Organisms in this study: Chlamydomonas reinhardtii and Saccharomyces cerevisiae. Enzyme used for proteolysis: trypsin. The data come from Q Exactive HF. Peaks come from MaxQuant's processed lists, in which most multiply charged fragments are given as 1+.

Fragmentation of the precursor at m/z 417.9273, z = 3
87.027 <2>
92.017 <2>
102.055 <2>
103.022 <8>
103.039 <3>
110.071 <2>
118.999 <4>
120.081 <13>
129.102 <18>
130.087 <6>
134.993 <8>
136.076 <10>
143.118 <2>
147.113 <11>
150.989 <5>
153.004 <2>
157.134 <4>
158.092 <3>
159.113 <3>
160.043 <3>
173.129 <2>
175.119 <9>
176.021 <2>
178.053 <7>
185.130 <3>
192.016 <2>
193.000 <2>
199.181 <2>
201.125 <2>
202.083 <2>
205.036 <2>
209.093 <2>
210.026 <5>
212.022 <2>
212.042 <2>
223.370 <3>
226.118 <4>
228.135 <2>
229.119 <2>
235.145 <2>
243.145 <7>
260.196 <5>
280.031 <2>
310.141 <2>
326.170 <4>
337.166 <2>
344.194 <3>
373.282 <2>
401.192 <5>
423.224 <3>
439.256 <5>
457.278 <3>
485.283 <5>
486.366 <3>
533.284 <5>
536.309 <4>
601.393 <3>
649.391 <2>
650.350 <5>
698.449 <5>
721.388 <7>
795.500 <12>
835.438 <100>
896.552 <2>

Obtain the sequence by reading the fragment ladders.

Precursor record: m/z 417.9273 | charge 3+ | neutral mass 1250.760 Da.

The y ladder begins at 19.018 (water plus a proton) and is read from the C-terminus:
y1 147.113: +128.095 = K
y2 260.196: +113.083 = L/I
y3 373.282: +113.086 = L/I
y4 486.366: +113.084 = L/I
y5 601.393: +115.027 = D
y6 698.449: +97.056 = P
y7 795.500: +97.051 = P
y8 896.552: +101.052 = T
Delta (MH+ - last y): 355.22 = a stretch of undetermined residues

Series: b; read from: N-terminus; start: a proton (1.007):
b2 228.135: +227.128 = a mass that would fit A + R, or L/I + N, or Q + V
b4 457.278: +229.143 = a mass that would fit K + T

Given the precursor mass, the b ion at 228.135 and the y ion at 896.552 break bonds that are 128.09 apart: K

Reading, N- to C-terminus: [227.128 Da]KTPPDLLLK (unresolved stretches are given as masses). Mass does not tell L from I, so L stands for either.

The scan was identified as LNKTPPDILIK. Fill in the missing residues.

The gap of 227.128 is LN, calculated 227.127.
The peptide's calculated mass is 1250.760 Da.

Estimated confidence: 0.99
Interpreted peaks:
129.102  y1-H2O
130.087  y1-NH3
147.113  y1
228.135  b2
260.196  y2
373.282  y3
457.278  b4
486.366  y4
601.393  y5
698.449  y6
795.500  y7
896.552  y8